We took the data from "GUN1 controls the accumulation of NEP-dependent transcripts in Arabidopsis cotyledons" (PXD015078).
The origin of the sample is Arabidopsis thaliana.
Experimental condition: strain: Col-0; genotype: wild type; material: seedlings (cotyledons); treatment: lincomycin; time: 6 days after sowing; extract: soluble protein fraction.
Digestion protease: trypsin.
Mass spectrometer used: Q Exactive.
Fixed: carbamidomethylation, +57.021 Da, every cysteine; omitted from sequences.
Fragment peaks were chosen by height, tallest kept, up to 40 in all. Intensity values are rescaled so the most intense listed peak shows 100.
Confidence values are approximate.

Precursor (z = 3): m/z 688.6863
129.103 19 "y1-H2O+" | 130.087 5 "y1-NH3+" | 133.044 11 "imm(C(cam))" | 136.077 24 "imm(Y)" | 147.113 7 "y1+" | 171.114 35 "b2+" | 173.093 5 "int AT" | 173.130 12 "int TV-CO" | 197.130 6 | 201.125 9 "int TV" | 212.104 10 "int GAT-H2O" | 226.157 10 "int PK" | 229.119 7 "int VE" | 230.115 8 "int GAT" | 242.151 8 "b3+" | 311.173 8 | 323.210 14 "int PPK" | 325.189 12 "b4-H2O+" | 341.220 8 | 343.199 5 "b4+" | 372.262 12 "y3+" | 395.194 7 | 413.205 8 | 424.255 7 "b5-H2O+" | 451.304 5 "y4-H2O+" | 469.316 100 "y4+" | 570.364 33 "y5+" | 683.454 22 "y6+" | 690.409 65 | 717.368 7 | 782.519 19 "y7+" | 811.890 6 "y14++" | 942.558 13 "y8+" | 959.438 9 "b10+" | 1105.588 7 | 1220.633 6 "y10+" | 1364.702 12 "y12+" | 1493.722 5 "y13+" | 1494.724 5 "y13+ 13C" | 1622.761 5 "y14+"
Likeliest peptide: LGATVEEGSDYCVITPPKK
Conf.: almost certain, 99%
Mods: only the fixed ones | Backbone bonds with an ion: 15 of 18 | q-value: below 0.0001 | Observed mass: 2063.037 Da | Order not shown by the fragments: L1-G2, G8-S9, P17-K18